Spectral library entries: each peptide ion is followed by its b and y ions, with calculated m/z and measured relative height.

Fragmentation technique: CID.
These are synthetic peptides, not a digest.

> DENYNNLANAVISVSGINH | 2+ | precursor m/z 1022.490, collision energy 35
m/z:713.36, int:100, assignment:y7
m/z:826.44, int:68, assignment:y8
m/z:1181.63, int:44, assignment:y12
m/z:527.26, int:38, assignment:y5
m/z:1331.62, int:35, assignment:b12
m/z:1110.59, int:33, assignment:y11
m/z:925.51, int:32, assignment:y9
m/z:1218.54, int:23, assignment:b11
m/z:996.55, int:22, assignment:y10
m/z:1119.47, int:16, assignment:b10
m/z:863.35, int:14, assignment:b7
m/z:900.46, int:12, assignment:y17++
m/z:1294.71, int:11, assignment:y13
m/z:626.33, int:10, assignment:y6
m/z:1517.72, int:10, assignment:b14
m/z:440.23, int:8, assignment:y4
m/z:1408.75, int:8, assignment:y14
m/z:1522.80, int:8, assignment:y15
m/z:934.39, int:7, assignment:b8
m/z:1418.65, int:5, assignment:b13
m/z:750.27, int:4, assignment:b6
m/z:1604.76, int:4, assignment:b15
m/z:1774.86, int:4, assignment:b17
m/z:522.18, int:3, assignment:b4
m/z:843.43, int:3, assignment:y16++
m/z:1048.43, int:3, assignment:b9
m/z:636.23, int:2, assignment:b5
m/z:964.98, int:2, assignment:y18++
m/z:359.12, int:1, assignment:b3
m/z:1685.86, int:1, assignment:y16

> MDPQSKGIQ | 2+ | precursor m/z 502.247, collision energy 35
m/z:379.21, int:100, assignment:y7++
m/z:757.42, int:11, assignment:y7
m/z:857.42, int:6, assignment:b8
m/z:247.07, int:4, assignment:b2
m/z:436.73, int:2, assignment:y8++
m/z:532.31, int:2, assignment:y5
m/z:872.45, int:1, assignment:y8

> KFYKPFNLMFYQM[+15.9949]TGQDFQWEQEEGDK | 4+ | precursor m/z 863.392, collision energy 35
m/z:1020.43, int:100, assignment:y8
m/z:1102.15, int:90, assignment:b26+++
m/z:1020.99, int:85, assignment:b16++
m/z:1044.80, int:78, assignment:b24+++
m/z:834.35, int:76, assignment:y7
m/z:1078.50, int:75, assignment:b17++
m/z:1216.07, int:67, assignment:b19++
m/z:1001.79, int:64, assignment:b23+++
m/z:811.45, int:55, assignment:b6
m/z:705.30, int:52, assignment:y6
m/z:768.36, int:46, assignment:b18+++
m/z:719.34, int:40, assignment:b17+++
m/z:928.45, int:40, assignment:b14++
m/z:1152.04, int:39, assignment:b18++
m/z:1148.49, int:36, assignment:y9
m/z:877.93, int:33, assignment:b13++
m/z:916.09, int:30, assignment:b21+++
m/z:510.72, int:28, assignment:y8++
m/z:577.25, int:28, assignment:y5
m/z:769.82, int:24, assignment:y12++
m/z:958.77, int:24, assignment:b22+++
m/z:956.96, int:22, assignment:b15++
m/z:848.86, int:21, assignment:y14++
m/z:1108.15, int:21, assignment:y26+++
m/z:648.28, int:19, assignment:y10++
m/z:448.20, int:16, assignment:y4
m/z:574.75, int:15, assignment:y9++
m/z:1063.81, int:13, assignment:b25+++
m/z:1067.94, int:13, assignment:y17++
m/z:1206.99, int:13, assignment:y19++
m/z:619.30, int:12, assignment:b14+++
m/z:681.00, int:10, assignment:b16+++
m/z:798.33, int:10, assignment:y13++
m/z:1038.58, int:10, assignment:b8
m/z:1059.13, int:10, assignment:y25+++
m/z:1295.55, int:10, assignment:y10
m/z:319.16, int:9, assignment:y3
m/z:740.38, int:9, assignment:b11++
m/z:804.41, int:9, assignment:b12++
m/z:986.40, int:9, assignment:y16++
m/z:284.17, int:7, assignment:b4++
m/z:439.23, int:7, assignment:b3
m/z:567.33, int:7, assignment:b4
m/z:638.31, int:7, assignment:b15+++
m/z:925.49, int:7, assignment:b7
m/z:1004.78, int:7, assignment:y24+++
m/z:1410.58, int:7, assignment:y11
m/z:493.92, int:6, assignment:b11+++
m/z:664.38, int:6, assignment:b5
m/z:276.17, int:4, assignment:b2
m/z:463.25, int:4, assignment:b7++
m/z:519.79, int:4, assignment:b8++
m/z:658.85, int:4, assignment:b10++
m/z:922.38, int:4, assignment:y15++
m/z:1169.62, int:4, assignment:b9
m/z:1309.11, int:4, assignment:b20++
m/z:1373.63, int:4, assignment:b21++
m/z:332.69, int:3, assignment:b5++
m/z:417.68, int:3, assignment:y7++
m/z:536.61, int:3, assignment:b12+++
m/z:1538.64, int:3, assignment:y12
m/z:1595.66, int:3, assignment:y13
m/z:262.14, int:1, assignment:y2
m/z:346.86, int:1, assignment:b8+++
m/z:1394.09, int:1, assignment:y22++

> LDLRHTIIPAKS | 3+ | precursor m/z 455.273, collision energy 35
m/z:402.23, int:100, assignment:y4
m/z:565.84, int:69, assignment:b10++
m/z:425.25, int:67, assignment:b7++
m/z:515.32, int:62, assignment:y5
m/z:481.79, int:52, assignment:b8++
m/z:568.35, int:34, assignment:y10++
m/z:368.71, int:33, assignment:b6++
m/z:635.36, int:22, assignment:b5
m/z:625.86, int:19, assignment:y11++
m/z:342.20, int:12, assignment:b3
m/z:530.32, int:12, assignment:b9++
m/z:849.49, int:12, assignment:b7
m/z:433.76, int:10, assignment:y8++
m/z:962.58, int:10, assignment:b8
m/z:201.62, int:9, assignment:y4++
m/z:318.18, int:9, assignment:b5++
m/z:628.40, int:9, assignment:y6
m/z:229.12, int:7, assignment:b2
m/z:365.23, int:7, assignment:y7++
m/z:629.89, int:7, assignment:b11++
m/z:736.41, int:7, assignment:b6
m/z:234.14, int:5, assignment:y2
m/z:258.16, int:5, assignment:y5++
m/z:314.71, int:5, assignment:y6++
m/z:498.30, int:5, assignment:b4
m/z:305.18, int:3, assignment:y3
m/z:511.81, int:3, assignment:y9++
m/z:729.45, int:2, assignment:y7

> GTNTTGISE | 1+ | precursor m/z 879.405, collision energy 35
m/z:645.32, int:100, assignment:b7
m/z:732.35, int:27, assignment:b8
m/z:506.25, int:10, assignment:y5
m/z:721.34, int:10, assignment:y7
m/z:475.21, int:7, assignment:b5
m/z:532.24, int:7, assignment:b6
m/z:607.29, int:7, assignment:y6
m/z:374.17, int:2, assignment:b4

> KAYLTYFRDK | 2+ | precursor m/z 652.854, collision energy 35
m/z:588.81, int:100, assignment:y9++
m/z:829.42, int:46, assignment:y6
m/z:579.80, int:25, assignment:b9++
m/z:728.37, int:22, assignment:y5
m/z:942.50, int:22, assignment:y7
m/z:1105.57, int:21, assignment:y8
m/z:1176.60, int:20, assignment:y9
m/z:553.29, int:18, assignment:y8++
m/z:565.31, int:11, assignment:y4
m/z:476.29, int:10, assignment:b4
m/z:1158.59, int:9, assignment:b9
m/z:577.33, int:5, assignment:b5
m/z:363.20, int:3, assignment:b3
m/z:418.24, int:3, assignment:y3
m/z:740.40, int:3, assignment:b6
m/z:1043.57, int:3, assignment:b8
m/z:200.14, int:2, assignment:b2
m/z:262.14, int:2, assignment:y2
m/z:415.21, int:2, assignment:y6++
m/z:471.76, int:2, assignment:y7++
m/z:522.29, int:2, assignment:b8++
m/z:887.47, int:2, assignment:b7

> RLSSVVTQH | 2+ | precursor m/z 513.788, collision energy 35
m/z:871.50, int:100, assignment:b8
m/z:156.08, int:43, assignment:y1
m/z:642.39, int:37, assignment:b6
m/z:484.25, int:26, assignment:y4
m/z:543.32, int:26, assignment:b5
m/z:743.44, int:23, assignment:b7
m/z:870.47, int:23, assignment:y8
m/z:385.18, int:22, assignment:y3
m/z:435.74, int:9, assignment:y8++
m/z:372.22, int:8, assignment:b7++
m/z:444.26, int:6, assignment:b4
m/z:670.35, int:5, assignment:y6
m/z:242.63, int:4, assignment:y4++
m/z:284.14, int:4, assignment:y2
m/z:321.70, int:4, assignment:b6++
m/z:583.32, int:4, assignment:y5
m/z:270.19, int:2, assignment:b2
m/z:335.68, int:2, assignment:y6++
m/z:357.22, int:2, assignment:b3
m/z:757.38, int:2, assignment:y7

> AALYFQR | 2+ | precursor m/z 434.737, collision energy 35
m/z:363.70, int:100, assignment:y5++
m/z:613.31, int:87, assignment:y4
m/z:450.25, int:61, assignment:y3
m/z:726.39, int:58, assignment:y5
m/z:256.17, int:30, assignment:b3
m/z:419.23, int:26, assignment:b4
m/z:143.08, int:10, assignment:b2
m/z:303.18, int:9, assignment:y2
m/z:694.36, int:8, assignment:b6
m/z:399.22, int:7, assignment:y6++
m/z:175.12, int:6, assignment:y1
m/z:566.30, int:6, assignment:b5
m/z:797.43, int:2, assignment:y6

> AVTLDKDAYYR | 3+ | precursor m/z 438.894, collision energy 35
m/z:572.79, int:100, assignment:y9++
m/z:171.11, int:11, assignment:b2
m/z:465.72, int:9, assignment:y7++
m/z:522.26, int:8, assignment:y8++
m/z:501.25, int:7, assignment:y3
m/z:338.18, int:4, assignment:y2
m/z:407.72, int:3, assignment:b8++
m/z:251.13, int:2, assignment:y3++
m/z:272.16, int:2, assignment:b3
m/z:408.21, int:2, assignment:y6++
m/z:286.64, int:1, assignment:y4++
m/z:344.16, int:1, assignment:y5++
m/z:372.20, int:1, assignment:b7++
m/z:622.32, int:1, assignment:y10++